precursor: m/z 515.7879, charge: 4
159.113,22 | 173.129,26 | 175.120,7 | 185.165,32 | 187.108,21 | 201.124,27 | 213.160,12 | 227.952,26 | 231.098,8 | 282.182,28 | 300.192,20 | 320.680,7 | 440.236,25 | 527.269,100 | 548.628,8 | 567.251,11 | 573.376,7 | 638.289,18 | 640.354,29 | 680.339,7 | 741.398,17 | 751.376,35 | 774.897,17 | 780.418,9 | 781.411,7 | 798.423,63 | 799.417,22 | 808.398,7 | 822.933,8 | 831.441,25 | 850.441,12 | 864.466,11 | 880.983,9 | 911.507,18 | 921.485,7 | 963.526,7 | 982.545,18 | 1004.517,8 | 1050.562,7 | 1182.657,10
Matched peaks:
- 175.120: y1+ +R
- 440.236: y4+ +GHA
- 527.269: y5+ +S
- 640.354: y6+ +I
- 320.680: y6++
- 741.398: y7+ +T
- 798.423: y8+ +G
- 911.507: y9+ +I
- 982.545: y10+ +A
- 1182.657: y12+ +SL
- 774.897: y16++
- 831.441: y17++ +L
- 880.983: y18++ +V
- 187.108: b2+ +VS
- 300.192: b3+ +L
- 780.418: y8-H2O+
- 822.933: y17-NH3++
- 282.182: b3-H2O+
- 159.113: a2+
- 173.129: internal SL-CO
- 185.165: internal LV-CO
- 201.124: internal SL
- 213.160: internal LV
Plausible peptides:
  VSLVLGGDHSLAIGTISGHAR (very strong, 99%)
Chemical formula: C89H150N28O28; Intensity explained: 73%; Bond coverage: 13 of 20; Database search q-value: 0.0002; Residues the ladder does not order: V1-S2, G6-H9, S10-L11, G18-A20

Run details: The study covers Mus musculus and Heterocephalus glaber. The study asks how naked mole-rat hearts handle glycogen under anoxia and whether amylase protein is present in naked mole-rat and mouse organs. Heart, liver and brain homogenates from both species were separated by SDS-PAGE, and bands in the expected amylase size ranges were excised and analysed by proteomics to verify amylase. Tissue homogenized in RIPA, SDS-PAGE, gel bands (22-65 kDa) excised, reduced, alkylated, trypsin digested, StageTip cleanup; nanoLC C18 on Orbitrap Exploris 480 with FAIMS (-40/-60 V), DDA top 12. Recorded for this sample: extract: in-gel tryptic digest. The sample was digested using trypsin. Acquisition details: instrument Orbitrap Exploris 480, fragmentation HCD.